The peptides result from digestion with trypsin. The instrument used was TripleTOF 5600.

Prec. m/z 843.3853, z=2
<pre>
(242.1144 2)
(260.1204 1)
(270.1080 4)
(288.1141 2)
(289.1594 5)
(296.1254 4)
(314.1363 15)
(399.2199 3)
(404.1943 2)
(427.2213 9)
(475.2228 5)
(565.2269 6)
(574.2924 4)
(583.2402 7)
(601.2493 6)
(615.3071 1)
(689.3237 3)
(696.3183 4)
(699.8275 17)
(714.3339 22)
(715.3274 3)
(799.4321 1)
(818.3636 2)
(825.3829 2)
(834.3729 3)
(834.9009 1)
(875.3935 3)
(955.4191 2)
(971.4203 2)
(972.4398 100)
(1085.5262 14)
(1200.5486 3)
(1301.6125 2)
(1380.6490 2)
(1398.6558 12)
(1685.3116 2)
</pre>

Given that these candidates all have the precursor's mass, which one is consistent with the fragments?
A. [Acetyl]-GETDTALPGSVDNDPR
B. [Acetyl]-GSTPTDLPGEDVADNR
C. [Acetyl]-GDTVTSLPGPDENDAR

Answer: B

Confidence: 0.99
What each peak is: 972.4398 (y9+), 714.3339 (b7+), 699.8275 (y13++), 314.1363 (internal PTD), 1085.5262 (y10+), 1398.6558 (y13+), 427.2213 (internal PTDL), 583.2402 (b6-H2O+), 601.2493 (b6+), 289.1594 (y2+), 475.2228 (y4+), 574.2924 (y5+), 296.1254 (internal PTD-H2O), 270.1080 (b3-H2O+), 696.3183 (b7-H2O+), 1200.5486 (y11+), 689.3237 (y6+), 834.3729 (p-H2O++), 875.3935 (y8+), 288.1141 (b3+), 404.1943 (y3+), 1301.6125 (y12+), 955.4191 (y9-NH3+), 818.3636 (y7+), 1380.6490 (y13-H2O+), 260.1204 (a3+)